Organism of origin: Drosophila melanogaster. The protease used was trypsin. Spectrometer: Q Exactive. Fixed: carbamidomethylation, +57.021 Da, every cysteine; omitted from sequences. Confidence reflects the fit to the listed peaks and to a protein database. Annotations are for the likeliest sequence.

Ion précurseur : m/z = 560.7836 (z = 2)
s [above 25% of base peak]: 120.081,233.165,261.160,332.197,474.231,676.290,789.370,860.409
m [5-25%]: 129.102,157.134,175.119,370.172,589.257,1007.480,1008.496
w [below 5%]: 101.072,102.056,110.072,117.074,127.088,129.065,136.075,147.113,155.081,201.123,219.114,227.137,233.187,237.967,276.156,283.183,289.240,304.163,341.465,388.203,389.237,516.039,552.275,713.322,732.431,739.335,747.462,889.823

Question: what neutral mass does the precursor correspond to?
Subtract 1.00728 from the m/z and multiply the result by 2: 1119.553 Da.

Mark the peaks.
| m/z | ion |
|---|---|
| 120.08 | Imm-F |
| 175.12 | y1 |
| 201.12 | internal-IS |
| 219.11 | internal-FA |
| 233.17 | a2 |
| 261.16 | b2 |
| 332.20 | b3 |
| 370.17 | y3-17 |
| 474.23 | y4 |
| 552.28 | precursor-17^2 |
| 589.26 | y5 |
| 676.29 | y6 |
| 789.37 | y7 |
| 860.41 | y8 |
| 1007.48 | y9 |

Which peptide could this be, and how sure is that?
#1 IFAISDSPDR: 0.99

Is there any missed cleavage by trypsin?
No, none.

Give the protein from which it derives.
Dynein axonemal heavy chain 7 (Dhc36C, A0A6H2EJG3), residues 1667 to 1676.